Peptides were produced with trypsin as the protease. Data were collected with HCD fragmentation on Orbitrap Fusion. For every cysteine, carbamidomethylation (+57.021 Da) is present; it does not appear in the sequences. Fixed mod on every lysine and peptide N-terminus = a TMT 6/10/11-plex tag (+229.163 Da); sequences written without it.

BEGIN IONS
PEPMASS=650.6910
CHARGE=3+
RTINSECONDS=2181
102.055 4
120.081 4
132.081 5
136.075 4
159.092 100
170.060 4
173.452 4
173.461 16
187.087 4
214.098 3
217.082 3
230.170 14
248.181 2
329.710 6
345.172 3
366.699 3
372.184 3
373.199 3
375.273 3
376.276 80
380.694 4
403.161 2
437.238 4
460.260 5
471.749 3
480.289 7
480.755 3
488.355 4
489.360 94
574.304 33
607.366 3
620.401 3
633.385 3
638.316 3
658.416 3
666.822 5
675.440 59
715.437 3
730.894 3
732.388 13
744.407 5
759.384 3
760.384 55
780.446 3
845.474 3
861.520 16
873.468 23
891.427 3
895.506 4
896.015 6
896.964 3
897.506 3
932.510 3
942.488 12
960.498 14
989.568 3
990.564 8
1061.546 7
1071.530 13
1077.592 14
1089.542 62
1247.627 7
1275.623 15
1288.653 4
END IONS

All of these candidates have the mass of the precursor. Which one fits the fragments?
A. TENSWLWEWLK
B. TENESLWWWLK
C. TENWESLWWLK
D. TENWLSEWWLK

Which one? D, TENWLSEWWLK.

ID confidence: confident, 99%
Fragment matches:
ion	m/z
immonium W	159.092
y2	489.360
y1	376.276
b7	1089.542
y3	675.440
b4	760.384
b3	574.304
b5	873.468
y4	861.520
b8	1275.623
b6	960.498
y6	1077.592
tag ion	230.170
a4	732.388
b7-18	1071.530
b6-18	942.488
y5	990.564
a7	1061.546
a8	1247.627
y3-17^2	329.710
b2	460.260
immonium E	102.055
a5	845.474
int(SE)	217.082
y3-17	658.416
a6	932.510
int(SEW)	403.161